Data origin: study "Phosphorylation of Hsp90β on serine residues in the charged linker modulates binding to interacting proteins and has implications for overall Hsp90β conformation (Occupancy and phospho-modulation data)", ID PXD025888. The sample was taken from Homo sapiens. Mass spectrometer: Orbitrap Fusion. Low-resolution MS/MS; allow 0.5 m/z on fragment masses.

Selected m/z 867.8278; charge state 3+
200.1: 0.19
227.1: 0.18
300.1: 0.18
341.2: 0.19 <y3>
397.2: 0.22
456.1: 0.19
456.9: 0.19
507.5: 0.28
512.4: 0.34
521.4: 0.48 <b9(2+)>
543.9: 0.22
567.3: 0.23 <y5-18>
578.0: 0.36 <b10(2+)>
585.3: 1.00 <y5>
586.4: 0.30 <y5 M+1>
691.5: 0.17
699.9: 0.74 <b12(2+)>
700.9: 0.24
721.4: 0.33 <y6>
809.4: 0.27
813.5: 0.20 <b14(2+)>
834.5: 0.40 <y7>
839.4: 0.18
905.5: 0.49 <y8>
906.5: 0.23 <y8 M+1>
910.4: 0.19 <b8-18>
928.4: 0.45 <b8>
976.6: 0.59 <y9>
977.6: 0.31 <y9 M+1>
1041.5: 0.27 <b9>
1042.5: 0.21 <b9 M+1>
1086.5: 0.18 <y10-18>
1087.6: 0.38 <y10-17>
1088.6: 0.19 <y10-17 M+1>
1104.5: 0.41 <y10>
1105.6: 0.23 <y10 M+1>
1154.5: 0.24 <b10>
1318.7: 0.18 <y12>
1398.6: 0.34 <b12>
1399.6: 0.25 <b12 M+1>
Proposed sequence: EK(+8.01)R(+10.01)PEAAQLLEDVQAALK(+8.01)PFSVK(+8.01) (99%)
Mods: a heavy SILAC label on K2, a heavy SILAC label on R3, a heavy SILAC label on K18 and a heavy SILAC label on K23 | Chemical formula: C91[13C]24H191N21[15N]10O35 | Observed mass: 2600.462 Da